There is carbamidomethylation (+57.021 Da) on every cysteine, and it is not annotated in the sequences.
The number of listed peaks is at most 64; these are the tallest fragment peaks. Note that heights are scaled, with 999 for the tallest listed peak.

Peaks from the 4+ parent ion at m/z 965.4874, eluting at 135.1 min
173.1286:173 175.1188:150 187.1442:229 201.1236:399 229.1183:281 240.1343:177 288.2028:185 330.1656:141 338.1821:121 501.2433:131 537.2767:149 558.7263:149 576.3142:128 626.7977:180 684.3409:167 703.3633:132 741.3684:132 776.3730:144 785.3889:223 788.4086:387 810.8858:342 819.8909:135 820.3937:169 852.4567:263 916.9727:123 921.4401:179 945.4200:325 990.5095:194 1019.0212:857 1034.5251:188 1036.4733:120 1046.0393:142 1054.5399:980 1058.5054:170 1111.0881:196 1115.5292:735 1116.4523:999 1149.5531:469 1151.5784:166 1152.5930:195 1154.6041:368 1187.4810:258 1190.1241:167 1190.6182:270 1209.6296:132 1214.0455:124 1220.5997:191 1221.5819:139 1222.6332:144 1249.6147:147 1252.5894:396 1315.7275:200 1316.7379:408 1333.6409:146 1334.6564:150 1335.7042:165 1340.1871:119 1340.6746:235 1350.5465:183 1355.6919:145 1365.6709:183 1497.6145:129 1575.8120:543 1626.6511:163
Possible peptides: {"LSGDSNPLHIDPSFASIAGFEKPILHGLCTFGFSAR": "99%"}
Modifications: only the fixed ones
Molecular formula: C175H264N46O51S
Theoretical neutral mass: 3857.9199 Da
Precursor error: +0.1 ppm
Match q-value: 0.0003
Organism: Rattus norvegicus
Neutral mass: 3857.920 Da
Order not fixed by the main ion series: L1-S2, G3-H9, P12-S13, P23-I24, G32-A35
Marked peaks: 175.12 = y1 | 537.28 = y5 | 684.34 = y6 | 785.39 = y7 | 945.42 = y8 | 1058.51 = y9 | 1115.53 = y10 | 1252.59 = y11 | 626.80 = y11(2+) | 1365.67 = y12 | 1575.81 = y14 | 788.41 = y14(2+) | 852.46 = y15(2+) | 916.97 = y16(2+) | 990.51 = y17(2+) | 1019.02 = y18(2+) | 1054.54 = y19(2+) | 703.36 = y19(3+) | 1111.09 = y20(2+) | 1154.60 = y21(2+) | 1190.12 = y22(2+) | 1355.69 = y25(2+) | 201.12 = b2 | 921.44 = b9 | 1034.53 = b10 | 1149.55 = b11 | 1333.64 = b13 | 776.37 = b15(2+) | 819.89 = b16(2+) | 240.13 = b3-18 | 810.89 = b16-18(2+) | 173.13 = a2 | 229.12 = internal-ID | 576.31 = internal-PLHID | 820.39 = b16(2+) iso1 | 1190.62 = y22(2+) iso1

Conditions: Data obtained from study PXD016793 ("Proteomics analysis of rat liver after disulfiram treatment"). The material is from Rattus norvegicus. Experimental condition: strain: Sprague-Dawley; material: liver; treatment: disulfiram; dose: 100 mg/kg body weight; medium: standard diet; time: 12 weeks. Protease: trypsin. For these measurements the instrument was Q Exactive and fragmentation was done by HCD.